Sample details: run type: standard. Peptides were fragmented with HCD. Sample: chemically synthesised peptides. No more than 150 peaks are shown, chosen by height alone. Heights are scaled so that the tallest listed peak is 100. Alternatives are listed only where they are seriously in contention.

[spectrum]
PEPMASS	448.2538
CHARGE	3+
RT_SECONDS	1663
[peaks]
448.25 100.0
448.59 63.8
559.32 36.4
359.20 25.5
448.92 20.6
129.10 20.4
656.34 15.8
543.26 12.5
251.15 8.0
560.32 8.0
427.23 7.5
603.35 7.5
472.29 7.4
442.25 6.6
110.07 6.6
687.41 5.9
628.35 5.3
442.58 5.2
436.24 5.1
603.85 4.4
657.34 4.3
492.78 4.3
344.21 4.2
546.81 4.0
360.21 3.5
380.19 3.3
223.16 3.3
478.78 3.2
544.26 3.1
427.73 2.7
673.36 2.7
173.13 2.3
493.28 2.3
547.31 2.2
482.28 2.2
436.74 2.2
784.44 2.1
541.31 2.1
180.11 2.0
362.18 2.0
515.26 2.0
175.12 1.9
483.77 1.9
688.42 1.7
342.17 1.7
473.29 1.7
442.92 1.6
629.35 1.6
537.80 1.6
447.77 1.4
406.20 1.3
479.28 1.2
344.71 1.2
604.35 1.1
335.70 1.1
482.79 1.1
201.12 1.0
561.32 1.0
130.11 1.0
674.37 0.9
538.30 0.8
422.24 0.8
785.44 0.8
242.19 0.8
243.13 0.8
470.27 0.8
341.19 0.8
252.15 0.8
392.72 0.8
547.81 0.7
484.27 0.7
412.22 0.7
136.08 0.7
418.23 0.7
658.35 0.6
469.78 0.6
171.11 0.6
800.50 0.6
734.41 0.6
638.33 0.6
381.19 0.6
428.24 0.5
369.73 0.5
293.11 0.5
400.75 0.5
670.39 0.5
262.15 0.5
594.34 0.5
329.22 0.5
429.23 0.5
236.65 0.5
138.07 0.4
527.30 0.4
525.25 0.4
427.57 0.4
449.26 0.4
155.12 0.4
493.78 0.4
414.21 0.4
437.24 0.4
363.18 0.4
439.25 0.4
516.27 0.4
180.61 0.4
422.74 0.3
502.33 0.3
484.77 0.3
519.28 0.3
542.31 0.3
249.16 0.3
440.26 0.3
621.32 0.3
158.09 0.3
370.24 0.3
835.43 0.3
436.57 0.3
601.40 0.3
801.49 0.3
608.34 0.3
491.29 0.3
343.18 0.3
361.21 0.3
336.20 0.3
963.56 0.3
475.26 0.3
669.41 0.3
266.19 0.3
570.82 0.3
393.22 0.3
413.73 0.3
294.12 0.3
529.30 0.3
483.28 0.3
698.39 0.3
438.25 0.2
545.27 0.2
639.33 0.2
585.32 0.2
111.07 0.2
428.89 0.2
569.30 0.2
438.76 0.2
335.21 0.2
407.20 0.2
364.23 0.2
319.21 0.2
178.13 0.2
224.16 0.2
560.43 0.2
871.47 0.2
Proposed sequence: HLEYLKSLPSR (prob. 99%)
Modifications: none | Calculated mass: 1341.7405 Da | Share of listed intensity explained: 90% | Precursor neutral mass: 1341.740 Da | Residues whose order the peaks leave open: none
Fragment ions: 448.25 is precursor(3+), 448.59 is precursor(3+) 13C, 559.32 is y5, 359.20 is y3, 448.92 is precursor(3+) 13C2, 656.34 is b5, 543.26 is b4, 251.15 is b2, 560.32 is y5 13C, 427.23 is b7-18(2+), 603.35 is y10(2+), 472.29 is y4, 442.25 is precursor-18(3+), 110.07 is imm H, 687.41 is y6, 628.35 is a5, 442.58 is precursor-18(3+) 13C, 436.24 is b7(2+), 603.85 is y10(2+) 13C, 657.34 is b5 13C, 492.78 is b8(2+), 344.21 is y6(2+), 546.81 is y9(2+), 360.21 is y3 13C, 380.19 is b3, 223.16 is a2, 544.26 is b4 13C, 427.73 is b7-18(2+) 13C, 173.13 is int(SL-28), 493.28 is b8(2+) 13C, 547.31 is y9(2+) 13C, 482.28 is y8(2+), 436.74 is b7(2+) 13C, 784.44 is b6, 541.31 is b9(2+), 180.11 is y3(2+), 362.18 is b3-18, 515.26 is a4, 175.12 is y1, 483.77 is b8-18(2+), 688.42 is y6 13C, 342.17 is y3-17, 473.29 is y4 13C, 442.92 is precursor-18(3+) 13C2, 629.35 is a5 13C, 537.80 is y9-18(2+), 406.20 is int(LEY), 344.71 is y6(2+) 13C, 604.35 is y10(2+) 13C2, 335.70 is y6-17(2+), 482.79 is y8(2+) 13C, 201.12 is int(SL), 561.32 is y5 13C2, 538.30 is y9-18(2+) 13C, 785.44 is b6 13C, 242.19 is int(LK), 243.13 is int(LE), 341.19 is y3-18, 252.15 is b2 13C, 392.72 is b6(2+), 547.81 is y9(2+) 13C2, 484.27 is b8-18(2+) 13C, 136.08 is imm Y, 658.35 is b5 13C2, 800.50 is y7, 638.33 is b5-18, 381.19 is b3 13C, 428.24 is b7-18(2+) 13C2, 293.11 is int(EY), 400.75 is y7(2+), 670.39 is y6-17, 262.15 is y2, 594.34 is y10-18(2+), 329.22 is int(LKS), 236.65 is y4(2+), 525.25 is b4-18, 493.78 is b8(2+) 13C2, 437.24 is b7(2+) 13C2, 363.18 is b3-18 13C, 516.27 is a4 13C, 180.61 is y3(2+) 13C, 519.28 is int(LEYL), 158.09 is y1-17, 343.18 is y3-17 13C, 361.21 is y3 13C2, 336.20 is y6-17(2+) 13C, 963.56 is y8, 669.41 is y6-18, 393.22 is b6(2+) 13C, 545.27 is b4 13C2, 639.33 is b5-18 13C, 111.07 is imm H 13C, 335.21 is y6-18(2+), 407.20 is int(LEY) 13C, 224.16 is a2 13C, 871.47 is b7